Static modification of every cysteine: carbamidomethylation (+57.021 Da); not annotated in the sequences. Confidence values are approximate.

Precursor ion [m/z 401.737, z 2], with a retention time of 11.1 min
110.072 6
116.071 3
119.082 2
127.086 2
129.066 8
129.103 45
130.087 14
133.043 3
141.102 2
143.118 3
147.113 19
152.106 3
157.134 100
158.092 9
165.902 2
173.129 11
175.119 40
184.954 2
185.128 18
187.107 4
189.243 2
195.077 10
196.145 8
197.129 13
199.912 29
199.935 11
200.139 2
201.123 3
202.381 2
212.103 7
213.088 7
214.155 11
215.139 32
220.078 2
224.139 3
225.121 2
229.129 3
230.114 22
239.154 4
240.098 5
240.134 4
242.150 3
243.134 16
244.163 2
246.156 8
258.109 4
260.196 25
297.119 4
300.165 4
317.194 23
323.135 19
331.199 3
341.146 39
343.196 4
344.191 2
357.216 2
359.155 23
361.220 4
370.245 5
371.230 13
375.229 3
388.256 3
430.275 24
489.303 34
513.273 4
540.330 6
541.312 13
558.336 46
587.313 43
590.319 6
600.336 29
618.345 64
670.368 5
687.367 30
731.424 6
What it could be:
#1 ALETQIK 99%
Modifications: none
Formula: C35H63N9O12
Explained intensity: 44%
Bonds covered: 6 of 6
From protein: Myosin heavy chain, muscle isoform X13 (LOC409843, A0A7M7IMM0)
Organism: Apis mellifera
Measured neutral mass: 801.459 Da
Peak labels: 157.134 (a2), 618.345 (y5), 129.103 (y1-H2O), 341.146 (int. ETQ-H2O), 489.303 (y4), 600.336 (y5-H2O), 260.196 (y2), 359.155 (int. ETQ), 147.113 (y1), 185.128 (b2), 130.087 (y1-NH3), 371.230 (y3-NH3), 731.424 (y6), 370.245 (y3-H2O), 343.196 (int. TQI), 388.256 (y3), 357.216 (y6-H2O^2)

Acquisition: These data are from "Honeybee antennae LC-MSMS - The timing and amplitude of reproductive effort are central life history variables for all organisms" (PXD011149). Species: Apis mellifera. Nurse bee antennae homogenized in liquid nitrogen, urea/thiourea/CHAPS lysis, trypsin digestion, high pH reversed-phase fractionation into 7 fractions; nano-LC-MS/MS on Q Exactive HF with EASY-nLC 1200; label-free quantification in PEAKS. Enzymatic digestion was performed using trypsin.